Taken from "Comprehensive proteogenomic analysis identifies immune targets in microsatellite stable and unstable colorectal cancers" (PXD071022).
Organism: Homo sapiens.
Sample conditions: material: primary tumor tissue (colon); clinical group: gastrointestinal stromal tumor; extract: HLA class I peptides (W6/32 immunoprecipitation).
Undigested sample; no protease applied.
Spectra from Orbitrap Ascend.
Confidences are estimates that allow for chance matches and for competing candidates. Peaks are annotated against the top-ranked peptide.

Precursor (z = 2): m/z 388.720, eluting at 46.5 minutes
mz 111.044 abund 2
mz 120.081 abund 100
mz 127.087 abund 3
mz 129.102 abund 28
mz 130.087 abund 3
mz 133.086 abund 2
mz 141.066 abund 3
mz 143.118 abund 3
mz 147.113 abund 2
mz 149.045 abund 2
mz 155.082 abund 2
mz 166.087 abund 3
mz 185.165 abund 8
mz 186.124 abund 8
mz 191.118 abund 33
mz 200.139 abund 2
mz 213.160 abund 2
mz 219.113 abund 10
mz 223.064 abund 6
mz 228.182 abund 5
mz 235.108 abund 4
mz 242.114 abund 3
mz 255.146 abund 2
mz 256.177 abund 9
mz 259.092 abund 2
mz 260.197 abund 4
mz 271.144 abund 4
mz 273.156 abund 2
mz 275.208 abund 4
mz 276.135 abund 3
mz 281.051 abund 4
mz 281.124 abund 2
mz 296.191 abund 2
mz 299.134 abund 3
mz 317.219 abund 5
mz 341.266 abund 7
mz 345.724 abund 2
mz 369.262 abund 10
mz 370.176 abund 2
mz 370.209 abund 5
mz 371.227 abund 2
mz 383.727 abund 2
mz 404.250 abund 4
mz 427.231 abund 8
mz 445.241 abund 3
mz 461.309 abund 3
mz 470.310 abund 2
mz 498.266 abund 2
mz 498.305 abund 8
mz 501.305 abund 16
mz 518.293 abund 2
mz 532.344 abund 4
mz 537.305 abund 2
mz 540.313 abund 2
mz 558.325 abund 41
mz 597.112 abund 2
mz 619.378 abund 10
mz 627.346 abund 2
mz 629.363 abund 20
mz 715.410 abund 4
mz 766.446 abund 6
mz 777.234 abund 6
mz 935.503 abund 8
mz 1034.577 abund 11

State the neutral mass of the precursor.
The m/z less the proton mass (1.00728), all multiplied by 2, is 775.425 Da.

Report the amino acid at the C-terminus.
Leucine or isoleucine, written L/I.

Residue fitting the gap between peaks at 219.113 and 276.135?
gap=57.022; residue=glycine (G); residue mass=57.021

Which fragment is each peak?
260.197,y2
317.219,y3
404.250,y4
501.305,y5
558.325,y6
629.363,y7
219.113,b2
276.135,b3
540.313,y6-H2O
191.118,a2
127.087,GP-CO internal
155.082,GP internal
186.124,GK internal
242.114,GPS internal
255.146,SGK-H2O internal
273.156,SGK internal
299.134,GPSG internal
370.209,PSGK internal
120.081,imm F

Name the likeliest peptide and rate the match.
{"FAGPSGKL": 0.99}
Probably mixed in: IVADFSASVKK (3+), giving y1 147.113, b2 213.160, y2 275.208, y4 461.309, y5 532.344, y6 619.378, y7 766.446